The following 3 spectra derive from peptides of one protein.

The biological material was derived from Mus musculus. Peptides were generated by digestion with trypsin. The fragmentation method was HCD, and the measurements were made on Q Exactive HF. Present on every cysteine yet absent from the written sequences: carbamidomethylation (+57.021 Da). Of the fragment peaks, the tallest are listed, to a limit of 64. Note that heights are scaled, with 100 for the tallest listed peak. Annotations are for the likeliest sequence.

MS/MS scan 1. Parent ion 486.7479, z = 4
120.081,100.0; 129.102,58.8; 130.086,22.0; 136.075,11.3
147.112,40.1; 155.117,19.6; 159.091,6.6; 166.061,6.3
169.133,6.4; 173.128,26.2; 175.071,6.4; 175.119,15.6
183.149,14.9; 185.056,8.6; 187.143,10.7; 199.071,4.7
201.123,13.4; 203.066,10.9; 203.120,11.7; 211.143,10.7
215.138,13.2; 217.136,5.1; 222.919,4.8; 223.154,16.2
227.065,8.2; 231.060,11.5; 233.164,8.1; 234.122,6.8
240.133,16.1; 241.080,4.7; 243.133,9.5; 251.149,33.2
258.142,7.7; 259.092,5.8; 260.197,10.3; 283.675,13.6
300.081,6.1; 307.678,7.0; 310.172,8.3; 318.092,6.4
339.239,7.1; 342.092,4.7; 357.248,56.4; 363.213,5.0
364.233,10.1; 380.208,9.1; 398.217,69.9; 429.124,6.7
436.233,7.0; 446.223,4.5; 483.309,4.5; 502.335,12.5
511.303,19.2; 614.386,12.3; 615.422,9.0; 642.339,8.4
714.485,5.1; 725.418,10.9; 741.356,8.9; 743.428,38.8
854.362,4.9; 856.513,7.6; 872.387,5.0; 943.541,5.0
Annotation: 147.11 y1 +K | 260.20 y2 +L | 357.25 y3 +P | 614.39 y5 +EK | 743.43 y6 +E | 856.51 y7 +I | 943.54 y8 +S | 398.22 b3 +FLH | 511.30 b4 +I | 642.34 b5 +M | 129.10 y1-H2O | 130.09 y1-NH3 | 339.24 y3-H2O | 725.42 y6-H2O | 363.21 y6-H2O²⁺ | 380.21 b3-H2O | 233.16 a2 | 483.31 a4 | 173.13 internal SI-CO | 175.07 internal DS-CO | 183.15 internal PL-CO | 185.06 internal DS-H2O | 201.12 internal SI | 203.07 internal DS | 211.14 internal PL | 215.14 internal IE-CO | 223.15 internal LH-CO | 231.06 internal DD | 240.13 internal EK-H2O | 241.08 internal EE-H2O | 243.13 internal IE | 251.15 internal LH | 258.14 internal EK | 259.09 internal EE | 300.08 internal DDS-H2O | 318.09 internal DDS | 364.23 internal LHI | 120.08 imm(F)
ID: FLHIMEDDSIEEKPLK
Confidence in the match: very strong

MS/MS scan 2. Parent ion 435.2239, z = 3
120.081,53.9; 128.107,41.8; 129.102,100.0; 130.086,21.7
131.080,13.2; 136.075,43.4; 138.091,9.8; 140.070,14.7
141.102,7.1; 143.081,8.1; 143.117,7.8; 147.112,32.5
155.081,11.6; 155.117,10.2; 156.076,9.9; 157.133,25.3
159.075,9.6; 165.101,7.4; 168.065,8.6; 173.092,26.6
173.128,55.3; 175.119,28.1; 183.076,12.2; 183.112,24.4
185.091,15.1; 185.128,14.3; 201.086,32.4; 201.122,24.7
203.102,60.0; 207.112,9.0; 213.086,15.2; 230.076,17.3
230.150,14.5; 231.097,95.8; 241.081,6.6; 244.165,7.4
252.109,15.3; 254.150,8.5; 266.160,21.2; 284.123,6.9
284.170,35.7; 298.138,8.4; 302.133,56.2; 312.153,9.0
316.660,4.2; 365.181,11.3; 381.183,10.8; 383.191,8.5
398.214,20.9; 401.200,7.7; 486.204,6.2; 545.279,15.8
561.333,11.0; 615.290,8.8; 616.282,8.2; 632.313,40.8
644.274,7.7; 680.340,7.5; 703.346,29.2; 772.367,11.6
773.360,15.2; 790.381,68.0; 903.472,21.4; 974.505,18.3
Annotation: 147.11 y1 +K | 284.17 y2 +H | 398.21 y3 +N | 545.28 y4 +F | 632.31 y5 +S | 316.66 y5²⁺ | 703.35 y6 +A | 790.38 y7 +S | 903.47 y8 +L | 974.51 y9 +A | 201.12 b2 +VT | 401.20 b4 +EA | 129.10 y1-H2O | 130.09 y1-NH3 | 266.16 y2-H2O | 381.18 y3-NH3 | 615.29 y5-NH3 | 772.37 y7-H2O | 773.36 y7-NH3 | 183.11 b2-H2O | 312.15 b3-H2O | 383.19 b4-H2O | 173.13 a2 | 284.12 internal TEA-H2O | 302.13 internal TEA | 486.20 internal SFNH | 120.08 imm(F)
ID: VTEALSASFNHK
Confidence in the match: very strong

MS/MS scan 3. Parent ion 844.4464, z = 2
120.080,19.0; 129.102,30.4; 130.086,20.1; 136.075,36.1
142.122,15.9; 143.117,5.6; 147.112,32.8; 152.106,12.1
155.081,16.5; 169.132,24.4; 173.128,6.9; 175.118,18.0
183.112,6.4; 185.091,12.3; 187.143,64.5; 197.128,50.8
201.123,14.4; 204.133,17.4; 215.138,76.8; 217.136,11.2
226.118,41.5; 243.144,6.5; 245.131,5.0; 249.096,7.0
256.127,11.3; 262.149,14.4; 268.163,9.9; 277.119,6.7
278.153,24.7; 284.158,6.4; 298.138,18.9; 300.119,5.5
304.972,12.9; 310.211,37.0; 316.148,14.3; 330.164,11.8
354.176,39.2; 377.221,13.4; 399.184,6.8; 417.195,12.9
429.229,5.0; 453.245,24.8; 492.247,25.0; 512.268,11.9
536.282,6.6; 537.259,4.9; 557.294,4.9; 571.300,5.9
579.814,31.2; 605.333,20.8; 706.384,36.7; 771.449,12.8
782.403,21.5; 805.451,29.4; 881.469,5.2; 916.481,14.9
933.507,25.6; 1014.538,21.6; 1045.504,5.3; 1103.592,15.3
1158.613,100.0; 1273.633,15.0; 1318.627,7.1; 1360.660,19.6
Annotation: 147.11 y1 +K | 278.15 y2 +M | 377.22 y3 +V | 492.25 y4 +D | 605.33 y5 +L | 706.38 y6 +T | 805.45 y7 +V | 933.51 y8 +Q | 1158.61 y10 +PQ | 579.81 y10²⁺ | 1273.63 y11 +D | 1360.66 y12 +S | 215.14 b2 +LT | 129.10 y1-H2O | 130.09 y1-NH3 | 916.48 y8-NH3 | 571.30 y10-NH3²⁺ | 197.13 b2-H2O | 310.21 b3-H2O | 512.27 b5-H2O | 187.14 a2 | 173.13 internal LS-CO | 183.11 internal LS-H2O | 201.12 internal LS | 226.12 internal PQ | 298.14 internal LSD-H2O | 300.12 internal SDP | 316.15 internal LSD | 330.16 internal TLD | 354.18 internal PQQ | 417.20 internal TLSD | 453.25 internal PQQV
ID: LTLSDPQQVTLDVMK
Confidence in the match: very strong

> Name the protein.
Lysine-specific demethylase 5A (Kdm5a, Q3UXZ9).